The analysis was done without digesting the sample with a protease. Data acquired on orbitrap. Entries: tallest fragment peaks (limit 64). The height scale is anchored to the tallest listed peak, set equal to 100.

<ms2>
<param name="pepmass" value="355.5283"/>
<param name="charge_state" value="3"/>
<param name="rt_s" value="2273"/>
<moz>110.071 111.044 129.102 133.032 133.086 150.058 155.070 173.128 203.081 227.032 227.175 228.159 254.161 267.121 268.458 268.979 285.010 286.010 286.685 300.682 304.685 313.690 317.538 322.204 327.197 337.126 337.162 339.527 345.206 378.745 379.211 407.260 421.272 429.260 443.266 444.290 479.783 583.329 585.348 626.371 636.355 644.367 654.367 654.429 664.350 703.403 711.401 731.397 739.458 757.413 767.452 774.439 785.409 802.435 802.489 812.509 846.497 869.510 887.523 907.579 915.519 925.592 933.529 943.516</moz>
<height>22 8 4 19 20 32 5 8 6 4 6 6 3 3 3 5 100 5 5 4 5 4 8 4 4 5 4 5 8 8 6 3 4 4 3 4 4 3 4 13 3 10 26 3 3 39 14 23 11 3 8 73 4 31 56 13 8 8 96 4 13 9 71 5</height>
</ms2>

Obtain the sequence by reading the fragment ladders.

From precursor m/z 355.5283 and charge 3+, the neutral mass comes to 1063.563 Da.

y-ion ladder, read starting at the C-terminus, from H2O plus a proton (19.018):
y1 150.058: +131.040 = M
y ion 846.497: +696.439 = a stretch of undetermined residues
y ion 933.529: +87.032 = S
Step from the final y ion to the whole peptide (MH+): 131.04 = M

The b series goes from the N-terminus, and its starting value is a proton (1.007):
b ion 644.367: +643.360 = a stretch of undetermined residues
b ion 731.397: +87.030 = S
b ion 802.435: +71.038 = A
b ion 915.519: +113.084 = L/I
MH+ - H2O - last b ion: 131.04 = M

The complement of y 846.497 lies 425.29 from b 644.367: a stretch of undetermined residues

The steps fix MS<gap 425.29>SALM, where a mass stands for residues that they leave open. I and L are not distinguished.

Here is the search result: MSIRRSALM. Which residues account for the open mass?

425.29 Da is IRR, whose residues add up to 425.286.
The whole peptide comes to 1063.563 Da, against 1063.563 measured.

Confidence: almost certain
Assignments: 150.058 = y1, 846.497 = y7, 933.529 = y8, 644.367 = b5, 731.397 = b6, 802.435 = b7, 915.519 = b8, 785.409 = b7-NH3, 703.403 = a6, 774.439 = a7, 887.523 = a8